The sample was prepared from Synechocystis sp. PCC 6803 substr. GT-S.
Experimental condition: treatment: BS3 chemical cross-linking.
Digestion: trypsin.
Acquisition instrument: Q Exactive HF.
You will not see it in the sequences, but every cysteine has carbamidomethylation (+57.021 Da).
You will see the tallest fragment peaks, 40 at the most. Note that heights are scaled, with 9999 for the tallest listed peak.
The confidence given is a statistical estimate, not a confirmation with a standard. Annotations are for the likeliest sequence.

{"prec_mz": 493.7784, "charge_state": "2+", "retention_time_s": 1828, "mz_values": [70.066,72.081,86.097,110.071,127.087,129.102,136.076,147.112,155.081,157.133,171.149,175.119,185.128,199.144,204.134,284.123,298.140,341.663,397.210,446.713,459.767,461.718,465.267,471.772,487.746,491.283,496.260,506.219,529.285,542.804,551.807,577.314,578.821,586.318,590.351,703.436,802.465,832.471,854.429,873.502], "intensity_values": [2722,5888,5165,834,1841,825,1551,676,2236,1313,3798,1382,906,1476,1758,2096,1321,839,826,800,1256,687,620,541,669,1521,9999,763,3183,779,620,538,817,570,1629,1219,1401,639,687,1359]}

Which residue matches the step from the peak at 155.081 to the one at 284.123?
The gap equals 129.042 and corresponds to glutamate (E), which has a residue mass of 129.043.

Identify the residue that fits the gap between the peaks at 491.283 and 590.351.
The distance between the peaks is 99.068, which fits the residue mass of valine (V), 99.068.

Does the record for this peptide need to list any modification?
No modifications to list.

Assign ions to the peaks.
imm(P) (70.066); imm(V) (72.081); imm(L/I) (86.097); a2 (127.087); y1-H2O (129.102); y1 (147.112); b2 (155.081); b3 (284.123); b4 (397.210); y9++ (465.267); y5 (491.283); y6 (590.351); y7 (703.436); y8 (832.471)

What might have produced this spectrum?
  GPELVVGSTK | 99%